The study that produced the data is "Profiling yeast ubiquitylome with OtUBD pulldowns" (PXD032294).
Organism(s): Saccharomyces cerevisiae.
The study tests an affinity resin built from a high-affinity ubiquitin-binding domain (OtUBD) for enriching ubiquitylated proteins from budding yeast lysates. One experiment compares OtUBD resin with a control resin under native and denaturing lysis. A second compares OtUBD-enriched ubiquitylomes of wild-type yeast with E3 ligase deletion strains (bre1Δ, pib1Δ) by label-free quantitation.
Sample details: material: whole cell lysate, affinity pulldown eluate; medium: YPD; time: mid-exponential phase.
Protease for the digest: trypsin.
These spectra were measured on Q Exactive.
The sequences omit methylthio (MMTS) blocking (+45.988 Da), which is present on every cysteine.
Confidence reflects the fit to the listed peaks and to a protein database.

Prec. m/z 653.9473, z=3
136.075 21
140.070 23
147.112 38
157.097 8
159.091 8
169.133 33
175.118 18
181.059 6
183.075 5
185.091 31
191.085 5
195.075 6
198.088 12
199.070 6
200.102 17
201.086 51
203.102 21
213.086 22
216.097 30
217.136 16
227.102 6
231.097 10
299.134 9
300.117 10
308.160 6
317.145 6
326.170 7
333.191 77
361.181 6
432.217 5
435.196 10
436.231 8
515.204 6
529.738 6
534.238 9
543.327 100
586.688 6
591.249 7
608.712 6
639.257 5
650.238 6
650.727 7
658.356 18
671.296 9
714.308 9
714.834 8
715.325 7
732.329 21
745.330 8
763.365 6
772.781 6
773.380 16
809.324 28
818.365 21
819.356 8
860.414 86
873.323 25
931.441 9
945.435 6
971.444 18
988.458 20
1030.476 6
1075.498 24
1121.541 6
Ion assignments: 175.118: y1, 227.102: y3^2+, 639.257: y5, 873.323: y7, 515.204: y9^2+, 732.329: b6, 988.458: b9, 809.324: y7-64, 714.308: b6-18, 217.136: a2
Possible sequences:
- IMTEQEAQGVSM(ox)GEM(ox)MR 0.45
- IMTEQEAQGVSM(ox)GEMM(ox)R 0.40
Positional isomers that this scan does not fully resolve.
Protein: Polyamine transporter 3 (TPO3, Q06451); Residues: 380-396; Measured neutral mass: 1958.820 Da